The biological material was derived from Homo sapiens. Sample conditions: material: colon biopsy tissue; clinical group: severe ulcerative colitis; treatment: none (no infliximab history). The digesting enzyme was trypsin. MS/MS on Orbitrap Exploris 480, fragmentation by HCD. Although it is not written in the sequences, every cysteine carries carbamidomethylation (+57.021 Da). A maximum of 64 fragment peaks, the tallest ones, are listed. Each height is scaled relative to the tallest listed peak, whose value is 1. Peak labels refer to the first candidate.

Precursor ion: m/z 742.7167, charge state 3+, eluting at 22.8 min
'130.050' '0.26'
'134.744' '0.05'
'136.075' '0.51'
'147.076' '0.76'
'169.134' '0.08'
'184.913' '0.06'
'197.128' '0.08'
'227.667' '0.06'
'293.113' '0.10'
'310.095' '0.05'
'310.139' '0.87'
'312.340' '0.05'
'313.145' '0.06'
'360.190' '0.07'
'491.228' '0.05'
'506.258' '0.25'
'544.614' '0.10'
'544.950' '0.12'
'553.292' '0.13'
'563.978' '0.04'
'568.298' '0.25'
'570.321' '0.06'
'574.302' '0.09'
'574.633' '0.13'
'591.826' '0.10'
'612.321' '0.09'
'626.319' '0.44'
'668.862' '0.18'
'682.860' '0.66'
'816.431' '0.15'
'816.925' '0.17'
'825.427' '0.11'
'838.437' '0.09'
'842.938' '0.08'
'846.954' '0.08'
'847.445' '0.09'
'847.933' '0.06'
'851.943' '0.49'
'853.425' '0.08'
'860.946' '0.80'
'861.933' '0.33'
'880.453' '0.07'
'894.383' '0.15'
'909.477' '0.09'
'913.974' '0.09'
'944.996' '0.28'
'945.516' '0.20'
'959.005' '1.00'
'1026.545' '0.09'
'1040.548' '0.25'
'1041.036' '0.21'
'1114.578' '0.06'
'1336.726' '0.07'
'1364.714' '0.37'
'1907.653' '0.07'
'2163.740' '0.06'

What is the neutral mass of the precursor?
Mass (neutral) 2225.128 Da, computed as (m/z − 1.00728) × 3.

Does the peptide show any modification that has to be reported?
No.

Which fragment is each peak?
y1: 147.076
y2: 310.139
y4: 506.258
b7: 880.453
b9: 1114.578
b10 2+: 626.319
b11: 1364.714
b11 2+: 682.860
b14 2+: 825.427
b15 2+: 860.946
b16 2+: 909.477
b17 2+: 959.005
y1-NH3: 130.050
y2-NH3: 293.113
b15-H2O 2+: 851.943
a11: 1336.726
int. PV-CO: 169.134
int. PV: 197.128
int. PVY: 360.190
Imm-Y: 136.075

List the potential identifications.
RPLEQQQPHHIPTSAPVYQ
Confidence: 99%

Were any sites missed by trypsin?
The peptide contains none.